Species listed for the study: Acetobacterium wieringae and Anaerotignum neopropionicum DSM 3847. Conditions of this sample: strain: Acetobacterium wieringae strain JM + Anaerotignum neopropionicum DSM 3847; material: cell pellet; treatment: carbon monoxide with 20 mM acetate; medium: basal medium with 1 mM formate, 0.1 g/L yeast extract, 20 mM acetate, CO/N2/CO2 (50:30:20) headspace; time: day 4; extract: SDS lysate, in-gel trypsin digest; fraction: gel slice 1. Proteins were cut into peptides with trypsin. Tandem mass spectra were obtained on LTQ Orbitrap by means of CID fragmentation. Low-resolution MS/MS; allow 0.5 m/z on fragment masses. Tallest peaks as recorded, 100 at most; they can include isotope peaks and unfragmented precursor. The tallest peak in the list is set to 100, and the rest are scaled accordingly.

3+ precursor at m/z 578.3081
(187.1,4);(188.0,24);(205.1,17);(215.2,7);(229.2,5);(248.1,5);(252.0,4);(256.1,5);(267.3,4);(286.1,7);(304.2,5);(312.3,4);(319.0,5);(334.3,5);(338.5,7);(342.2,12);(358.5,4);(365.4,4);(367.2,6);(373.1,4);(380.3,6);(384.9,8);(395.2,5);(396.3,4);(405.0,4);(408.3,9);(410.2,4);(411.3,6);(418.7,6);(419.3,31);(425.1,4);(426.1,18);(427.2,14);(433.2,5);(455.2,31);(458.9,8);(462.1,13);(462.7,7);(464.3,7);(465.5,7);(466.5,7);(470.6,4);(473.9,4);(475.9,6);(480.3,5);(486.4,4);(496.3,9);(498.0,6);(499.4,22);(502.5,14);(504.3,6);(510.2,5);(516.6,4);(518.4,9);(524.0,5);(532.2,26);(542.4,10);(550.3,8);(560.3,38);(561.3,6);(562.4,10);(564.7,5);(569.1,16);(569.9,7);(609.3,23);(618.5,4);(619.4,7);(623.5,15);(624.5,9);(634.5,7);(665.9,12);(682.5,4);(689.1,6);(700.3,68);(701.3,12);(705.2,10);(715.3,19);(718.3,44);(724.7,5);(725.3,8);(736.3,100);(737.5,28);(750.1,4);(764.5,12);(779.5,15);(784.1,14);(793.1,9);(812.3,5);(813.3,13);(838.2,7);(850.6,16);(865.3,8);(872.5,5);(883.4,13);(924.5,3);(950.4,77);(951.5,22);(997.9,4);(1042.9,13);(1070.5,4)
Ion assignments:
mz,ion
267.3,y2 +TF
411.3,y4 +SG
510.2,y5 +V
736.3,y7 +PE
883.4,y8 +F
187.1,b2 +AD
286.1,b3 +V
779.5,b8
850.6,b9 +A
426.1,b9(2+)
499.4,b10(2+) +F
718.3,y7-18
480.3,b5-18
737.5,y7 13C
Top candidate: ADVVLPALAFPEVSGTF, probability 99%
PTMs: none; Mass error: -3.4 ppm; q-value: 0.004; Cleavage: one end was not made by the enzyme; Order not shown by the fragments: A1-D2, V4-L8, P11-E12, S14-G15, T16-F17